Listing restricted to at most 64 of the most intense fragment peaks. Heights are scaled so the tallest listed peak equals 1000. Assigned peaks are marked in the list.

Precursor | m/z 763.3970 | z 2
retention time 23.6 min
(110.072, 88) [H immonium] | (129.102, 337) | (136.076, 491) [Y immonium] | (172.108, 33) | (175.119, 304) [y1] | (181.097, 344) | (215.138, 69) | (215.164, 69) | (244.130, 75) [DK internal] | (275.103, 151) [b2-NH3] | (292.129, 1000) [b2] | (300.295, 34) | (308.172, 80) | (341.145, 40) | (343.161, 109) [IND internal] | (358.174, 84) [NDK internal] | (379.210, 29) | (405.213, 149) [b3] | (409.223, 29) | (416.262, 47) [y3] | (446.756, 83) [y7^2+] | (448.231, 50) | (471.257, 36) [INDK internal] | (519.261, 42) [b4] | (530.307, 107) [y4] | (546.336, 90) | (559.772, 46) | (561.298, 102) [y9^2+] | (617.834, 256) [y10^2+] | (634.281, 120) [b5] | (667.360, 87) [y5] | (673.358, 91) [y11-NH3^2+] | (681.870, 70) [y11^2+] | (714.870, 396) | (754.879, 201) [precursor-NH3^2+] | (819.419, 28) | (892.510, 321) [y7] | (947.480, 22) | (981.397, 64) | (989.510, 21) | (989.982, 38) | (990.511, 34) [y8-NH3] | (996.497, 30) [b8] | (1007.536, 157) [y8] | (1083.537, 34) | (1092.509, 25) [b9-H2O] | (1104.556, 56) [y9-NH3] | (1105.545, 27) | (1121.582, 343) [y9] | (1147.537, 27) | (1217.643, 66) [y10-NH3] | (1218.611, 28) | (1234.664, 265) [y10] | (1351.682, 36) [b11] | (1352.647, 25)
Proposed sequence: YQINDKPHNQIR [99%]
Mods: none
Chemical formula: C66H104N22O20
Calculated mass: 1524.7797 Da
Intensity explained: 72%
Bond coverage: 9 of 11
Protein: Large ribosomal subunit protein mL65 (Mrps30, Q9D0G0)
Position in protein: 225-236
Species: Mus musculus
Measured neutral mass: 1524.779 Da

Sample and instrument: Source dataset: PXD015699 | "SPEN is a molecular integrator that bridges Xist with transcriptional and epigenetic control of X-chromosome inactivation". The sample under study is from Mus musculus. The proteins had been digested by trypsin. The peptide ions were fragmented by HCD; the mass spectrometer was Q Exactive HF-X.